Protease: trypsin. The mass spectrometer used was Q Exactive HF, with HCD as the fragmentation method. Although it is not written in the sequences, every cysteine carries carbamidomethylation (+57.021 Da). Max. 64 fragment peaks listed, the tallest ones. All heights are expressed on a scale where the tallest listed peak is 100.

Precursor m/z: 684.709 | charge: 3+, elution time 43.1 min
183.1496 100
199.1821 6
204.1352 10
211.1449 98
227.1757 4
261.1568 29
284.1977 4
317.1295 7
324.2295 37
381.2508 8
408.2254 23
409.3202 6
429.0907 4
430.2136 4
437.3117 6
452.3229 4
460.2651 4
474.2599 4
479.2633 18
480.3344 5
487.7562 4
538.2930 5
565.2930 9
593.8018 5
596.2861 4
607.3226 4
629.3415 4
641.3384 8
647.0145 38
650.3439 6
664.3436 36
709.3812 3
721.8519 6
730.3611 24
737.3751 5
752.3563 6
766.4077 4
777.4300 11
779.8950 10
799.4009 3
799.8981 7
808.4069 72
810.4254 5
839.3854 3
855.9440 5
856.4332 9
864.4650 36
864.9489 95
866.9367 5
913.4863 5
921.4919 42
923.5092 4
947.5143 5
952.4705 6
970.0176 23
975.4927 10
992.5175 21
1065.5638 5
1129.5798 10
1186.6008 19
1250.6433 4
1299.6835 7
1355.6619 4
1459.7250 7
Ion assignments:
204.1352,y2
261.1568,y3
408.2254,y4
479.2633,y5
607.3226,y6
664.3436,y7
777.4300,y8
864.4650,y9
992.5175,y10
1129.5798,y11
565.2930,y11^2
1186.6008,y12
593.8018,y12^2
1299.6835,y13
650.3439,y13^2
1459.7250,y14
730.3611,y14^2
779.8950,y15^2
808.4069,y16^2
864.9489,y17^2
921.4919,y18^2
970.0176,y19^2
647.0145,y19^3
211.1449,b2
324.2295,b3
437.3117,b4
975.4927,y10-NH3
487.7562,y10-H2O^2
641.3384,y13-H2O^2
721.8519,y14-NH3^2
799.4009,y16-H2O^2
799.8981,y16-NH3^2
855.9440,y17-H2O^2
856.4332,y17-NH3^2
629.3415,b12-H2O^2
183.1496,a2
409.3202,a4
199.1821,LL-CO internal
227.1757,LL internal
284.1977,LLG internal
317.1295,GVC internal
381.2508,PLLG internal
430.2136,LGVC internal
Match: IPLLGVCLGHQSIGQAFGGK (prob. 99%)
PTMs: only the fixed ones
Theoretical neutral mass: 2051.0986 Da
Intensity explained: 91%
Backbone bonds with an ion: 18 of 19
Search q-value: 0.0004
Order taken from the database: G19-K20